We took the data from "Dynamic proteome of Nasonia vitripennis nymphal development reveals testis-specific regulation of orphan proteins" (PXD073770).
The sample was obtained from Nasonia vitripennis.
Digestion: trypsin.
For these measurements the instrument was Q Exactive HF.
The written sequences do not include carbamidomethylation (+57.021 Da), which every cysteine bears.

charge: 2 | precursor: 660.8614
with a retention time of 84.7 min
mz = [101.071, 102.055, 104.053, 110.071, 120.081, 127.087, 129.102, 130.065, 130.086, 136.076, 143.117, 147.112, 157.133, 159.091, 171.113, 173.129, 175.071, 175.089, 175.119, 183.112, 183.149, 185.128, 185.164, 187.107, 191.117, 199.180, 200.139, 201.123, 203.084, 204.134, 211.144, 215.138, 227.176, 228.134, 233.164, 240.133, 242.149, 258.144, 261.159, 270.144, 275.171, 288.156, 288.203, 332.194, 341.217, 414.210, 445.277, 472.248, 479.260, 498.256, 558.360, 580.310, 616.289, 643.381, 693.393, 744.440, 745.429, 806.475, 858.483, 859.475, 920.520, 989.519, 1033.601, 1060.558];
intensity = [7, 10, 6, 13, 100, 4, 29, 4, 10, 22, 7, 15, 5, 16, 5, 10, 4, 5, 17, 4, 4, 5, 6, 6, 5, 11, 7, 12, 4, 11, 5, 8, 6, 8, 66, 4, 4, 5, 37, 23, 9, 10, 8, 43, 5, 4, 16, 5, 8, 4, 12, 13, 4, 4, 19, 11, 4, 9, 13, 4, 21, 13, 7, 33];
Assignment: FLAMNWLIGAGK
Certainty: 99%
PTMs: none; Molecular formula: C63H97N15O14S; Theoretical neutral mass: 1319.7060 Da; Error: +1.7 ppm; Bond coverage: 10 of 11; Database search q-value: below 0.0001; From protein: Small ribosomal subunit protein uS7 domain-containing protein (A0A7M7G773); Protein's organism: Nasonia vitripennis; Observed mass: 1319.708 Da; Residues whose order the peaks leave open: F1-L2
Peak identities: imm M = 104.053, imm F = 120.081, y1-H2O = 129.102, y1-NH3 = 130.086, IG-CO internal = 143.117, y1 = 147.112, LA-CO internal = 157.133, imm W = 159.091, IG internal = 171.113, AM-CO internal = 175.089, LA internal = 185.128, y2-NH3 = 187.107, LI-CO internal = 199.180, AM internal = 203.084, y2 = 204.134, LI internal = 227.176, a2 = 233.164, IGA internal = 242.149, y3-NH3 = 258.144, b2 = 261.159, y3 = 275.171, b3 = 332.194, NWL internal = 414.210, y5 = 445.277, y6 = 558.360, y7 = 744.440, y8 = 858.483, b8 = 989.519, y10 = 1060.558